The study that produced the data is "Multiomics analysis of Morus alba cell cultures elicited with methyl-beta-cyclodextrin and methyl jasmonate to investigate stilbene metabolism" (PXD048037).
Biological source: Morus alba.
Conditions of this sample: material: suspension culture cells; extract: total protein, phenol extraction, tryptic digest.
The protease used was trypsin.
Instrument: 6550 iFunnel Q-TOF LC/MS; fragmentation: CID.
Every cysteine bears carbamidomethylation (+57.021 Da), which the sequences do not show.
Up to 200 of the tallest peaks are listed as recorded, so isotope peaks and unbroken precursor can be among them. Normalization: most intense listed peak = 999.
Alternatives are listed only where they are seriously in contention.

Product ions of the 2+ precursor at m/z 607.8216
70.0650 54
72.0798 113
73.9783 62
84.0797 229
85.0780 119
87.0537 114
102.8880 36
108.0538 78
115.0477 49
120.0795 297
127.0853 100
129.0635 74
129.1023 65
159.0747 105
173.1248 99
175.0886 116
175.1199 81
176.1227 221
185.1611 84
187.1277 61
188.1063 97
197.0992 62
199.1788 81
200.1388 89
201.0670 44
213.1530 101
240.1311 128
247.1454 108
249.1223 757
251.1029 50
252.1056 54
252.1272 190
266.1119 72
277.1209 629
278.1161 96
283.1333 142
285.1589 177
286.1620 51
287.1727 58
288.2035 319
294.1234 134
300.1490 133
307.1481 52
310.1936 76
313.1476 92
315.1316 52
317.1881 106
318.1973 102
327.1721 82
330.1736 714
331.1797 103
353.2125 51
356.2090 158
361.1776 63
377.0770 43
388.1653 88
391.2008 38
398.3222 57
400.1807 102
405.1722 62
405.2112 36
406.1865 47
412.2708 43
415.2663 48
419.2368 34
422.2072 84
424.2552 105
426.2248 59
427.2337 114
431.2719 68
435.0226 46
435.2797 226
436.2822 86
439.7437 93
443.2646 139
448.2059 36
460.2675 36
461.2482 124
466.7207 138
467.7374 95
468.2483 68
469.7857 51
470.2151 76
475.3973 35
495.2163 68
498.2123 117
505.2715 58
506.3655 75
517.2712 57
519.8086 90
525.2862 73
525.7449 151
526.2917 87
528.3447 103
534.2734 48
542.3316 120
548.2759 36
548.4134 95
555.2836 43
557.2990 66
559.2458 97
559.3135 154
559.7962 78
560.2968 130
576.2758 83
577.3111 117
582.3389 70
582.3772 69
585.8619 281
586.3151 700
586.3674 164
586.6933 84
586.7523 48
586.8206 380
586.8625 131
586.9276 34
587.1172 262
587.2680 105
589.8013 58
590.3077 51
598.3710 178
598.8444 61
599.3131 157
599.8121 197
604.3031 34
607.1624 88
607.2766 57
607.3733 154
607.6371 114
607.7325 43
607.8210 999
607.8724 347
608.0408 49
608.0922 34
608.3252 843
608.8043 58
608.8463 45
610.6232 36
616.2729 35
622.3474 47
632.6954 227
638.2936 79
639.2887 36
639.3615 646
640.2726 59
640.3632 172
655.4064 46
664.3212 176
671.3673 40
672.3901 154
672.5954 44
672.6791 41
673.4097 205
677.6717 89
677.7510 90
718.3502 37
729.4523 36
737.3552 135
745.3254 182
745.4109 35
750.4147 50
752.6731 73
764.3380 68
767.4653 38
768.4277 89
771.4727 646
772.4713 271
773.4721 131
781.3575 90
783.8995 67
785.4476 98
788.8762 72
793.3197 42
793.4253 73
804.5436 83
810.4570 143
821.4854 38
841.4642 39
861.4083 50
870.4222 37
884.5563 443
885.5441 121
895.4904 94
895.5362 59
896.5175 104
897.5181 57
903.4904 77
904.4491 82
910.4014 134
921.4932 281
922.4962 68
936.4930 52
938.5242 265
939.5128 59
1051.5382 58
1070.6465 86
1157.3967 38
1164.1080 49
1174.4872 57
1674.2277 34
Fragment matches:
175.1199 → y1
288.2035 → y2
435.2797 → y3
582.3389 → y4
639.3615 → y5
810.4570 → y6
938.5242 → y7
277.1209 → b2
405.1722 → b3
576.2758 → b4
622.3474 → y5-NH3
793.4253 → y6-NH3
921.4932 → y7-NH3
461.2482 → y7-NH3++
525.2862 → y8-H2O++
559.2458 → b4-NH3
616.2729 → b5-NH3
910.4014 → b7-NH3
249.1223 → a2
599.3131 → parent-NH3++
607.8210 → parent++
120.0795 → imm(F)
436.2822 → y3 13C
599.8121 → parent-NH3++ 13C
640.3632 → y5 13C
922.4962 → y7-NH3 13C
Rank 1: FEQK(carb)GFFLR (90%)
Calculated monoisotopic mass: 1213.6244 Da
Precursor mass error: +3.5 ppm
Intensity explained: 25%
From protein: Nucleoside diphosphate kinase (L484_001634, W9SL33)
Location: 25-33
Observed mass: 1213.629 Da
Order not fixed by the main ion series: F1-E2